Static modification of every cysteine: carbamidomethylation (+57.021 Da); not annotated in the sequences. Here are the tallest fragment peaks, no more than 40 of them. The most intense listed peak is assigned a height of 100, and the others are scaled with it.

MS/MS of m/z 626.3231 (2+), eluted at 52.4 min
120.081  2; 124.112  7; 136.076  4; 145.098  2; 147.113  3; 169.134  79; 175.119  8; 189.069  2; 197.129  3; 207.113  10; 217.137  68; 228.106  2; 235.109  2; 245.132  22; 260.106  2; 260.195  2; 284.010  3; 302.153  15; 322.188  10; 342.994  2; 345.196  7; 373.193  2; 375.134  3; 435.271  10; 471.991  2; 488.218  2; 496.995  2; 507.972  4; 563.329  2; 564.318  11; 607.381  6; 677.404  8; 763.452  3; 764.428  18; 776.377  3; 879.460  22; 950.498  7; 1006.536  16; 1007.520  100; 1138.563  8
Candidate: LMGADSLQ[Deamidated]LFR
Match probability: 99%
PTMs: deamidation on Q8 | Molecular formula: C55H90N14O17S | Calculated monoisotopic mass: 1250.6329 Da | Precursor error: -1.0 ppm | Backbone bonds with an ion: 10 of 10 | Source protein: D-amino acid oxidase regulator (DAOA, P59103) | Protein positions: 5-15 | Observed mass: 1250.632 Da | Residues whose order the peaks leave open: none
Peak assignments: 175.119 is y1 +R; 322.188 is y2 +F; 435.271 is y3 +L; 564.318 is y4 +Q[Deamidated]; 677.404 is y5 +L; 764.428 is y6 +S; 879.460 is y7 +D; 950.498 is y8 +A; 1007.520 is y9 +G; 1138.563 is y10 +M; 245.132 is b2 +LM; 302.153 is b3 +G; 373.193 is b4 +A; 488.218 is b5 +D; 217.137 is a2; 345.196 is a4; 189.069 is int MG; 260.106 is int MGA; 375.134 is int MGAD; 120.081 is imm(F)

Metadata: Taxonomy: Homo sapiens. The peptides come from proteins digested with trypsin. Ion dissociation was performed by HCD.